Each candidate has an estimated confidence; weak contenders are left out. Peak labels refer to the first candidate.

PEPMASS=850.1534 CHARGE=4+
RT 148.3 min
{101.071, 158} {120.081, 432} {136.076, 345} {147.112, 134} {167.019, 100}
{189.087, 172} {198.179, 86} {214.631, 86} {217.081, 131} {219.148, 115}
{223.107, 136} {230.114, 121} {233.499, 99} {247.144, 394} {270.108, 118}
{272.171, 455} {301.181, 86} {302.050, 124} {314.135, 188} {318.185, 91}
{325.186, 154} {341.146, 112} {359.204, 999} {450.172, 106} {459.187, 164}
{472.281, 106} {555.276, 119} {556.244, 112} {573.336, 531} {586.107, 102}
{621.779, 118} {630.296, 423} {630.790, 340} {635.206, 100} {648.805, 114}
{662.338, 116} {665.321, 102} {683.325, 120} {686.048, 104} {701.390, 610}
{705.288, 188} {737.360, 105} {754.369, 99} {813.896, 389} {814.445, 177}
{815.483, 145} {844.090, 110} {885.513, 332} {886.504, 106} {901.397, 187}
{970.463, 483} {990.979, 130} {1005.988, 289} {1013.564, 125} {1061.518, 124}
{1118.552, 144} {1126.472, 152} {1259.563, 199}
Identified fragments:
  272.171 y2
  359.204 y3
  472.281 y4
  573.336 y5
  701.390 y6
  885.513 y8
  1013.564 y9
  813.896 y15(2+)
  970.463 y18(2+)
  1005.988 y19(2+)
  314.135 b3
  705.288 b6
  901.397 b8
  1259.563 b11
  1061.518 y20-NH3(2+)
  459.187 b4-H2O
  556.244 b5-H2O
  189.087 ES-CO internal
  217.081 ES internal
  230.114 TQ internal
  325.186 PVQ internal
  555.276 PVQET internal
  101.071 immonium Q
  136.076 immonium Y
Proposed sequence: EPSYPMPVQETQAPESPGENSEQALQTLSPR
ID confidence: highly likely, 90%
Alternatives: n/a
Error: +1.9 ppm
Backbone bonds with an ion: 14 of 30
Protein: Mitochondrial antiviral-signaling protein (MAVS, Q7Z434)
Protein positions: 137-167
Species: Homo sapiens
Stretches of unproven order: E1-S3, Y4-M6, P7-V8, Q9-T11, P14-S16, P17-E22, A24-L25, P30-R31

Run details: The biological source of the sample is Homo sapiens. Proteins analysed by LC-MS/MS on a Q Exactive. Sample conditions: method: Q Exactive, LC-MS/MS. Digestion was done with trypsin. Fragmentation technique: HCD.